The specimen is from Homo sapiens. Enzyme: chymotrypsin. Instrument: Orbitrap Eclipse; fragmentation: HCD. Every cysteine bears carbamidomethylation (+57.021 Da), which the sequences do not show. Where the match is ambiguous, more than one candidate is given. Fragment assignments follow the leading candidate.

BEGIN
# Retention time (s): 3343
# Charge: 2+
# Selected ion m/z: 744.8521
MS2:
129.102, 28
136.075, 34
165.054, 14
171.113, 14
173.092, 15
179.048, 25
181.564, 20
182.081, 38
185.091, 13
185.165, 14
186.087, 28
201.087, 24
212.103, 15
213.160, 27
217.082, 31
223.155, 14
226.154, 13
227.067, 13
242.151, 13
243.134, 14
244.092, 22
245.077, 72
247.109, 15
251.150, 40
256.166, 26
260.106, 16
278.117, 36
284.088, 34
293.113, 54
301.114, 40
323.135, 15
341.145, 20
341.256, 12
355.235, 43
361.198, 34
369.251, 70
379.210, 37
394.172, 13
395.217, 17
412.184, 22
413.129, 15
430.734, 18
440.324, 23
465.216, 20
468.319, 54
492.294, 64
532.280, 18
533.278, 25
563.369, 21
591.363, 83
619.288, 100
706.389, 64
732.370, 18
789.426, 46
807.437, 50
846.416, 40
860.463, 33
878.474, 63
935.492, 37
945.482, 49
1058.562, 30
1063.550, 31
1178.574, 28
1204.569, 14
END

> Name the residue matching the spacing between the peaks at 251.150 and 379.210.
They sit 128.060 apart, and that matches glutamine (Q) (residue mass 128.059).

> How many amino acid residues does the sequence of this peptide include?
Its length is 13 residues.

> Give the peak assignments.
182.081 y1, 251.150 b2, 379.210 b3, 492.294 b4, 591.363 b5, 706.389 b6, 807.437 b7, 878.474 b8, 935.492 b9, 1063.550 b10, 532.280 b10^2+, 1178.574 b11, 293.113 y2-H2O, 361.198 b3-H2O, 789.426 b7-H2O, 395.217 b7-H2O^2+, 860.463 b8-H2O, 430.734 b8-H2O^2+, 223.155 a2, 563.369 a5, 173.092 internal TA, 185.165 internal LV-CO, 186.087 internal GQ, 213.160 internal LV, 217.082 internal DT, 227.067 internal DE-H2O, 242.151 internal LQ, 244.092 internal QD, 245.077 internal DE, 301.114 internal GQD, 355.235 internal LQL, 136.075 Imm-Y

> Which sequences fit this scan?
HLQLVDTAGQDEY
Confidence in the match: 99%